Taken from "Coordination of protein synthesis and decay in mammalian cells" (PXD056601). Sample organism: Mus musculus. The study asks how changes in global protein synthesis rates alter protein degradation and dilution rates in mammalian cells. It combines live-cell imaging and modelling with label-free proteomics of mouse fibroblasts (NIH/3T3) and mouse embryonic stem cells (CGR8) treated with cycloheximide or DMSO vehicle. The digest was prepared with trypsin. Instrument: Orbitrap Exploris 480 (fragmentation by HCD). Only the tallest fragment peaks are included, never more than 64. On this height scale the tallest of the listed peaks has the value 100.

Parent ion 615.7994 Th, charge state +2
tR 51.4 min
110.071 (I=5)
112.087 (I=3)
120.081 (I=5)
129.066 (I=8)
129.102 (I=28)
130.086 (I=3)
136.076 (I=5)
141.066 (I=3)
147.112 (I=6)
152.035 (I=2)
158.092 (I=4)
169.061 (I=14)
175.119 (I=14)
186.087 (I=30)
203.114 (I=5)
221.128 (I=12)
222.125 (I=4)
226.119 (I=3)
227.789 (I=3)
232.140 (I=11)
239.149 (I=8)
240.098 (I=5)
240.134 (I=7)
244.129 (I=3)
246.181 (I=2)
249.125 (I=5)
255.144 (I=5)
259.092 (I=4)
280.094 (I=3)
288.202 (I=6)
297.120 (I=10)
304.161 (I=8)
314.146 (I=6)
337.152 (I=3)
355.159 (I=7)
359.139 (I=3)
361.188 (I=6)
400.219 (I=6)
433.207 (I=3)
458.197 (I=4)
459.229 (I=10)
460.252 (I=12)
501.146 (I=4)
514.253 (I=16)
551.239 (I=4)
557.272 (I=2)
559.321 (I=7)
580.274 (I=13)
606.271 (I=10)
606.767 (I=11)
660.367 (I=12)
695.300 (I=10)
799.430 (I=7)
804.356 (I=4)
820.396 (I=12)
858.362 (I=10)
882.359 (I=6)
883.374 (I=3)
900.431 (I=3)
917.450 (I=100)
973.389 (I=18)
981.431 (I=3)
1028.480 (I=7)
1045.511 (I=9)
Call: GQQPC[+57.0215]TVVEGR 0.99
Share of listed intensity explained: 51% | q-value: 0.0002 | Taxon: Mus musculus
Explained peaks:
ion	m/z
Imm-R-NH3	112.087
a2	158.092
b2-NH3	169.061
y1	175.119
b2	186.087
int(QP)	226.119
y2	232.140
b3-NH3	297.120
b3	314.146
int(PC[+57.0215]T)	359.139
y8^2	459.229
y4	460.252
y9-H2O^2	514.253
int(PC[+57.0215]TVV)	557.272
y5	559.321
y6	660.367
y7	820.396
y8-NH3	900.431
y8	917.450
y9-NH3	1028.480
y9	1045.511